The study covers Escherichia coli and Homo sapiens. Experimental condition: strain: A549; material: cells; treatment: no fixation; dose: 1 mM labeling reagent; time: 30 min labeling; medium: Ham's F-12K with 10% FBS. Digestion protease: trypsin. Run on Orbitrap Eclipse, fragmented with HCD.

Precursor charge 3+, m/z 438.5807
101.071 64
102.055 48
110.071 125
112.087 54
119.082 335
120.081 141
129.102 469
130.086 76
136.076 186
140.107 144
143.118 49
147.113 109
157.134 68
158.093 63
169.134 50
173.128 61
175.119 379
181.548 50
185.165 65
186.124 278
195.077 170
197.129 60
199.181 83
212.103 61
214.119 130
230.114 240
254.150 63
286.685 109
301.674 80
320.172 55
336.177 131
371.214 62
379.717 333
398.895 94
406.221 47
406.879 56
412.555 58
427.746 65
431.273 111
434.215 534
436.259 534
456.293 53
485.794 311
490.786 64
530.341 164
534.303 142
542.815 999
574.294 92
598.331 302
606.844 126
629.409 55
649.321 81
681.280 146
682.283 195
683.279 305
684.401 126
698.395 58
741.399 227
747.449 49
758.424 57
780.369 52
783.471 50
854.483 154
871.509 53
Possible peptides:
1. TQNVLGEK(prop)GRR | 90%
Molecular formula: C54H96N20O18 | Precursor error: -0.7 ppm | Intensity explained: 49% | Measured neutral mass: 1312.720 Da | Order not shown by the fragments: G6-E7, K8-R10
Fragment annotation: 101.071: imm Q, 102.055: imm E, 112.087: imm R-NH3, 158.093: y1-NH3, 175.119: y1, 186.124: internal NV-CO, 212.103: b2-H2O, 214.119: internal NV, 230.114: b2, 286.685: y4++, 371.214: y3-NH3, 379.717: y6++, 427.746: y7-NH3++, 436.259: y7++, 485.794: y8++, 534.303: y9-NH3++, 542.815: y9++, 598.331: y10-NH3++, 606.844: y10++, 741.399: y6-NH3, 758.424: y6, 854.483: y7-NH3, 871.509: y7